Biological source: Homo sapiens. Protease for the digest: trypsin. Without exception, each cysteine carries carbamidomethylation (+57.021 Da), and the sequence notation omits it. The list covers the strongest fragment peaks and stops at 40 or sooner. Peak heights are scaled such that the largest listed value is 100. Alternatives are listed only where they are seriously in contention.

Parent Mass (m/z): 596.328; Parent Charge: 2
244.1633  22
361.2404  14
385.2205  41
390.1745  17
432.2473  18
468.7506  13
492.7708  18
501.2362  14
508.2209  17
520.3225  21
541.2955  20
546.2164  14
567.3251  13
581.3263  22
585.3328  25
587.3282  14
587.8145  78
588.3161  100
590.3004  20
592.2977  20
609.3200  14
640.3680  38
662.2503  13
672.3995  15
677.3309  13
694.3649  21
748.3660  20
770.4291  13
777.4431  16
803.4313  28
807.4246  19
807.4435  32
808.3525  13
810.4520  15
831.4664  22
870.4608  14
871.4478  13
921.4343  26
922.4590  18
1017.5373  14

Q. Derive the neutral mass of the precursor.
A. M = (m/z − 1.00728) × 2 = 1190.641 Da.

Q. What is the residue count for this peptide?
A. 10 residues.

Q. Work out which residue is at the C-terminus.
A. Arginine, i.e. R.

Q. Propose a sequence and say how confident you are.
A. RIDISPSTFR (prob. 99%)

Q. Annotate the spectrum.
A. y6+ (694.3649), y7+ +I (807.4435), y8+ +D (922.4590), b3+ +RID (385.2205), b5+ +IS (585.3328), b8+ +PST (870.4608), b9+ +F (1017.5373), y5-NH3+ (590.3004), y6-NH3+ (677.3309), b5-H2O+ (567.3251), precursor-H2O++ (587.3282), precursor-NH3++ (587.8145), precursor-NH3++ 13C (588.3161)
Probably co-isolated: AGNFYVPAEPK/2 at m/z 596.81, with b4+ (390.1745), y5+ (541.2955), y6+ (640.3680), y7+ (803.4313)